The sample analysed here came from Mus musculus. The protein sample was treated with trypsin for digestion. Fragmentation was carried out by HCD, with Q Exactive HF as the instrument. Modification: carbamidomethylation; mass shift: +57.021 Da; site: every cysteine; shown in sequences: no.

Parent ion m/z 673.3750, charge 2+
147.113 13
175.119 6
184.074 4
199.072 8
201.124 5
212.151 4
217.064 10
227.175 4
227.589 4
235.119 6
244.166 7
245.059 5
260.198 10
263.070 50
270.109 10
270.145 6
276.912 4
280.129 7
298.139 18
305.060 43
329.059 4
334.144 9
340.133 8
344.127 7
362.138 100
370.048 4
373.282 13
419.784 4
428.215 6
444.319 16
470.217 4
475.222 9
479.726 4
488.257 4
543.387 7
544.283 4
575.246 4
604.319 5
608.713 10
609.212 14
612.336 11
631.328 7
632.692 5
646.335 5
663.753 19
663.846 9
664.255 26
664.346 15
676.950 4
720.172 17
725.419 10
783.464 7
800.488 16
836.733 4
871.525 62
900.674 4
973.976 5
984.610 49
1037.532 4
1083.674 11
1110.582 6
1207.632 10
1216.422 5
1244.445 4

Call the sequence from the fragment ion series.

The precursor has m/z 673.3750 and charge 2+, which gives a neutral mass of 1344.735 Da.

We read the y series from the C-terminus, starting from water plus a proton (19.018):
y1 147.113: +128.095 = K
y2 260.198: +113.085 = L/I
y3 373.282: +113.084 = L/I
y4 444.319: +71.037 = A
y5 543.387: +99.068 = V
y7 800.488: +257.101 = a gap, perhaps A + W, or C(+57.02) + P, or E + Q
y8 871.525: +71.037 = A
y9 984.610: +113.085 = L/I
y10 1083.674: +99.064 = V
MH+ exceeds the last y ion by 262.07, corresponding to a gap, perhaps D + M(+15.99), or M + M

b series, N-terminal end first, starting from the mass of a proton (1.007):
b2 263.070: +262.063 = a gap, perhaps D + M(+15.99), or M + M
b3 362.138: +99.068 = V
b4 475.222: +113.084 = L/I

Result: <gap 262.063>VLA<gap 257.101>VALLK, incomplete where a mass is shown. Each L may be isoleucine.

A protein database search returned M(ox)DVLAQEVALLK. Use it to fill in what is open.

M(ox)D accounts for the 262.063 gap (calc. 262.062).
QE accounts for the 257.101 gap (calc. 257.101).
Peptide mass: 1344.732 Da (calculated).

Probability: 99%
Fragment annotation: [(147.113, "y1"), (199.072, "b2-64"), (227.175, "internal LL"), (245.059, "b2-18"), (260.198, "y2"), (263.070, "b2"), (298.139, "b3-64"), (334.144, "a3"), (344.127, "b3-18"), (362.138, "b3"), (373.282, "y3"), (428.215, "internal AQEV"), (444.319, "y4"), (475.222, "b4"), (543.387, "y5"), (783.464, "y7-17"), (800.488, "y7"), (871.525, "y8"), (984.610, "y9"), (1083.674, "y10")]